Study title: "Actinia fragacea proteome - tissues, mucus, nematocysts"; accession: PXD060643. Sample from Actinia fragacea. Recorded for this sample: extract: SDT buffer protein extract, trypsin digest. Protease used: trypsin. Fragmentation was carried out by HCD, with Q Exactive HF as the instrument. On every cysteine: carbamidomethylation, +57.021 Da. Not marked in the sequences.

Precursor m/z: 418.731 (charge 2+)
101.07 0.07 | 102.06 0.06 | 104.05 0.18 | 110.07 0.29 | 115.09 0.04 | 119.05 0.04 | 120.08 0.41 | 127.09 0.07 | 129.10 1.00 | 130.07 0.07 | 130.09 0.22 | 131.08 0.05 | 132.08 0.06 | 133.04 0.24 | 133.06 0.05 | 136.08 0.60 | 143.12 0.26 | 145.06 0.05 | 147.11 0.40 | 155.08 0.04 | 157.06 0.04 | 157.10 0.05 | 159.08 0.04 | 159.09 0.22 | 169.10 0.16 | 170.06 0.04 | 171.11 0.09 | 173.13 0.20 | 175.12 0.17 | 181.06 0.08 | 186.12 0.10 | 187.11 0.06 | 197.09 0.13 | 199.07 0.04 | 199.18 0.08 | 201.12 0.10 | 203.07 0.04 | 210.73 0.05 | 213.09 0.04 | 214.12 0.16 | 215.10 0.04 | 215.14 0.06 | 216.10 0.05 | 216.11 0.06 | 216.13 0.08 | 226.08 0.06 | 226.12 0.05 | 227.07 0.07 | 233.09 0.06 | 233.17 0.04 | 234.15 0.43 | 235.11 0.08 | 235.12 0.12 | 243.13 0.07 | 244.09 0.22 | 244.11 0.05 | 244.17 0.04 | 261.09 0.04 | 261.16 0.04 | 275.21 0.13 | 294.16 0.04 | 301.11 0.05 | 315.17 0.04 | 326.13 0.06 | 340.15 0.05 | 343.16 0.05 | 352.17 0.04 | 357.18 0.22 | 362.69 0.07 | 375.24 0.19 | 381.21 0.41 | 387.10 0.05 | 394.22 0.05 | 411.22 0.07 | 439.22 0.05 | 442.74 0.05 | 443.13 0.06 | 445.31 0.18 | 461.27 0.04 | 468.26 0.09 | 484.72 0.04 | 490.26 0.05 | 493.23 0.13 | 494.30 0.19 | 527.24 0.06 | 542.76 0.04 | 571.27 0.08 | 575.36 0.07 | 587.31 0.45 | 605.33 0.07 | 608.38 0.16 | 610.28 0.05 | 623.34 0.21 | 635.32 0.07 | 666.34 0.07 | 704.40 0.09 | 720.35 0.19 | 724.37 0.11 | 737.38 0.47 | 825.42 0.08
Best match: VNELFSK (confident)
Modifications: none | Molecular formula: C38H61N9O12 | Theoretical neutral mass: 835.4440 Da | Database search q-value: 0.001 | Source protein: Myotrophin-like (LOC116286781, A0A6P8GY91) | Protein positions: 17-23 | Order not shown by the fragments: none
Ions assigned: immonium E = 102.06, immonium F = 120.08, y1-H2O = 129.10, y1-NH3 = 130.09, y1 = 147.11, a2 = 186.12, b2-NH3 = 197.09, b2 = 214.12, y2-H2O = 216.13, y2 = 234.15, a3 = 315.17, b3-NH3 = 326.13, b3 = 343.16, int NEL = 357.18, y3 = 381.21, b4-NH3 = 439.22, y4 = 494.30, y5-H2O = 605.33, y5 = 623.34, y6-NH3 = 720.35, y6 = 737.38